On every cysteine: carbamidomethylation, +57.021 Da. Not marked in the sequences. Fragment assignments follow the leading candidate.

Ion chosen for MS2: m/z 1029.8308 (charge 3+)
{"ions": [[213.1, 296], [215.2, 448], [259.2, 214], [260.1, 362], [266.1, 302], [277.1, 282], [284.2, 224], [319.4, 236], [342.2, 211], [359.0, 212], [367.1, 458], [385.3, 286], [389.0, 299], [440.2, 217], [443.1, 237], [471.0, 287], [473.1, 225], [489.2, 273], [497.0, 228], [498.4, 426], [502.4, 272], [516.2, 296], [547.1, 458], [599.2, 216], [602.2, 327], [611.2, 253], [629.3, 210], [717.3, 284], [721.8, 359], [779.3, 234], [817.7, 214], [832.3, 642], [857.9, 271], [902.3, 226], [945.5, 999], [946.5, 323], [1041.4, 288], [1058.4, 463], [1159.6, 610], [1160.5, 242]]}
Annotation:
* 260.1 = y2
* 359.0 = y6(2+)
* 473.1 = y8(2+)
* 489.2 = y4
* 547.1 = b5
* 602.2 = y5
* 717.3 = y6
* 721.8 = y13(2+)
* 832.3 = y7
* 945.5 = y8
* 946.5 = y8 iso1
* 1041.4 = y9-NH3
* 1058.4 = y9
* 1159.6 = y10
* 1160.5 = y10 iso1
Shortlist:
#1 DGFNLSYGYIGEEEAPSVTILDDINDLK [90%]
Modifications: none; Calculated mass: 3086.4608 Da; Bonds covered: 10 of 27; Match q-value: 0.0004; Measured neutral mass: 3086.471 Da

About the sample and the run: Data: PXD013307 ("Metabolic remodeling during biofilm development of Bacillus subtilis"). Source species: Bacillus subtilis subsp. subtilis NCIB 3610 = ATCC 6051 = DSM 10. Sample details: strain: NCIB 3610; material: pellicle biofilm cells; time: 32 h. The enzyme used for digestion was trypsin. Fragmentation method: HCD. The fragment scans are low resolution (about ±0.5 m/z).